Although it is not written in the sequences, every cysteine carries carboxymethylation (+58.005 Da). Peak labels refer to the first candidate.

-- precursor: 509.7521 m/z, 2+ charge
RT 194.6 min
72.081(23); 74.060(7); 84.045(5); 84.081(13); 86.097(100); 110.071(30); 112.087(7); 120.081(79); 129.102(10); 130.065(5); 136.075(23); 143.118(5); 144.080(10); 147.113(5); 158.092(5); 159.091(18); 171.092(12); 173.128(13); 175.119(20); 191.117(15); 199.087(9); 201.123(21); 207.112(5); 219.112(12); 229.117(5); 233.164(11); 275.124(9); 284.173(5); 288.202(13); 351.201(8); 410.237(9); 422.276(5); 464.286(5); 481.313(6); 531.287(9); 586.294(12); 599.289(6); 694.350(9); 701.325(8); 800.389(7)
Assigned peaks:
175.119	y1+
586.294	y4+
701.325	y5+
800.389	y6+
219.112	b2+
158.092	y1-NH3+
191.117	a2+
72.081	V immonium
74.060	T immonium
112.087	R-NH3 immonium
120.081	F immonium
136.075	Y immonium
Possible identities:
1. FAVDYFTR | 0.99
Theoretical neutral mass: 1017.4920 Da
Matched intensity: 38%
Cleavages seen: 4 of 7
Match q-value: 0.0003
From protein: cAMP-dependent protein kinase type II-alpha regulatory subunit (PRKAR2A, F7IC18)
Location: 32-39
Measured neutral mass: 1017.490 Da
Order not shown by the fragments: F1-A2, Y5-T7

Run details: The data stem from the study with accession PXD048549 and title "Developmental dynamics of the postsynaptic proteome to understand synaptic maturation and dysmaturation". The study's record names Callithrix jacchus and Mus musculus. The sample: health: normal; time: adult; extract: postsynaptic density fraction. The proteins were cleaved with trypsin. Data were collected with HCD fragmentation on Q Exactive HF-X.